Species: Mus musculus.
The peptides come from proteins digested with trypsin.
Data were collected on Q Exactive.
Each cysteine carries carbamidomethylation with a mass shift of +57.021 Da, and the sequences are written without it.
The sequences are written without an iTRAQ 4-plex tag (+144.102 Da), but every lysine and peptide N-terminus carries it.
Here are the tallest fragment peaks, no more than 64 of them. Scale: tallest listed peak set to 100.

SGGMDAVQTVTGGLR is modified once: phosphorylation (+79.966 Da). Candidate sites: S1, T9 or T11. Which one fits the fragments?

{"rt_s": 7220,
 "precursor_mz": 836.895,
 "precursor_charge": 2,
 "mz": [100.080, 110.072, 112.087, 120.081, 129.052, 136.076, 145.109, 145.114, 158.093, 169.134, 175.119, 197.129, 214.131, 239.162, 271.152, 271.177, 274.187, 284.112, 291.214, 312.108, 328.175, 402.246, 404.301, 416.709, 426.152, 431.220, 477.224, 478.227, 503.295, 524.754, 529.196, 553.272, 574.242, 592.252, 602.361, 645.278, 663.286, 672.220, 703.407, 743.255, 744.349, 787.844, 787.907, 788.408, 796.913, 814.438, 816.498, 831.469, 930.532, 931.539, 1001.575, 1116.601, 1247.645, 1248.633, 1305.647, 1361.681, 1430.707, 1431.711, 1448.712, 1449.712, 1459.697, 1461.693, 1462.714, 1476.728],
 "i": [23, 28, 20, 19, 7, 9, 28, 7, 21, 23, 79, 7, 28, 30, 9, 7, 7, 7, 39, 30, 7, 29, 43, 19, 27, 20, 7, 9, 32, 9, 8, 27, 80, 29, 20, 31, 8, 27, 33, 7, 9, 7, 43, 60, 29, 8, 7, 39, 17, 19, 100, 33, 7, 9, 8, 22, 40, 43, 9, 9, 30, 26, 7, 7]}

S1 is the site: S(ph)GGMDAVQTVTGGLR. Ion evidence (y7 at 703.407, y8 at 831.469 and y10 at 1001.575) fits S1, not T9. y7 at 703.407, y8 at 831.469 and y10 at 1001.575: consistent with S1, not with T11.

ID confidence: 99%
Explained peaks: 175.119 y1; 402.246 y4; 503.295 y5; 602.361 y6; 703.407 y7; 831.469 y8; 930.532 y9; 1001.575 y10; 1116.601 y11; 1247.645 y12; 1361.681 y14; 312.108 b1; 426.152 b3; 672.220 b5; 743.255 b6; 158.093 y1-NH3; 271.177 y2-NH3; 814.438 y8-NH3; 271.152 b2-H3PO4; 328.175 b3-H3PO4; 574.242 b5-H3PO4; 645.278 b6-H3PO4; 744.349 b7-H3PO4; 284.112 a1; 787.907 precursor-H3PO4²⁺; 112.087 immonium R-NH3; 145.109 cleaved tag; 788.408 precursor-H3PO4²⁺ 13C; 931.539 y9 13C